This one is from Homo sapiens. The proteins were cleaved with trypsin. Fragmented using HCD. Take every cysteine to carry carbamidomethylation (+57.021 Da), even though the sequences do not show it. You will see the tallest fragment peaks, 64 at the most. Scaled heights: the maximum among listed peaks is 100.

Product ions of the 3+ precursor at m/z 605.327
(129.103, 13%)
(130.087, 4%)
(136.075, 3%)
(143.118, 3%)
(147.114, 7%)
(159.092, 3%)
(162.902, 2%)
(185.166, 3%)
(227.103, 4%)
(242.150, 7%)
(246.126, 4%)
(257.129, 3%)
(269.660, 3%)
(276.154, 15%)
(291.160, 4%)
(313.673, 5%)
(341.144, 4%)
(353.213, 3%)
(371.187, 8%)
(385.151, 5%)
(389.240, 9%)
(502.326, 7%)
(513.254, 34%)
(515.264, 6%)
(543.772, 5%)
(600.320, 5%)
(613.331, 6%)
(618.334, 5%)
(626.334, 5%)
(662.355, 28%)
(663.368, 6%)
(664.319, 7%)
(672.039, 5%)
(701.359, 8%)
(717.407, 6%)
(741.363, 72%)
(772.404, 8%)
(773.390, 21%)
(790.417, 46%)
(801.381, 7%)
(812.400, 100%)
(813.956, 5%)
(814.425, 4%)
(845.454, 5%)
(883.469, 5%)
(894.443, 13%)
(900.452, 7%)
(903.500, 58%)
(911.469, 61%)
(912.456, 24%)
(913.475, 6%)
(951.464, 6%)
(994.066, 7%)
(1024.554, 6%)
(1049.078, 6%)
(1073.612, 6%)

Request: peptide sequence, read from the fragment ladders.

The 3+ precursor at m/z 605.327 corresponds to a neutral mass of 1812.959 Da.

y series (read from the C-terminus; start 19.018, water plus a proton):
y1 147.114: +128.096 = K
y2 276.154: +129.040 = E
y3 389.240: +113.086 = L/I
y4 502.326: +113.086 = L/I
y5 662.355: +160.029 = C(+57.02)
y6 790.417: +128.062 = Q
y7 903.500: +113.083 = L/I
y9 1073.612: +170.112 = a gap that may be A + V, or G + L/I (this step gives no order)
Step from the last y ion to MH+: 740.35 = a gap, not read here

b ions, from the N-terminus, starting at a proton (1.007):
b 513.254: +512.247 = a gap, not read here
b 626.334: +113.080 = L/I
b 741.363: +115.029 = D
b 812.400: +71.037 = A
b 911.469: +99.069 = V
b 1024.554: +113.085 = L/I

Result: <512.247>LDAVLQCLLEK, incomplete where a mass is shown. Mass does not tell L from I, so L stands for either.

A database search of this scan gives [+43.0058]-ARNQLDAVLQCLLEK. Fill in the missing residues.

512.247 = [+43.0058]-ARNQ (calculated 512.246)
The whole peptide comes to 1812.952 Da, against 1812.959 measured.

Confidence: 99%
Marked peaks: 129.103 = y1-18, 130.087 = y1-17, 147.114 = y1, 242.150 = internal QL, 257.129 = b4^2, 276.154 = y2, 313.673 = b5^2, 371.187 = b6^2, 389.240 = y3, 502.326 = y4, 513.254 = b4, 515.264 = internal LQCL, 626.334 = b5, 662.355 = y5, 741.363 = b6, 772.404 = y13^2, 773.390 = y6-17, 790.417 = y6, 812.400 = b7, 883.469 = a8, 894.443 = b8-17, 903.500 = y7, 911.469 = b8, 1024.554 = b9, 1073.612 = y9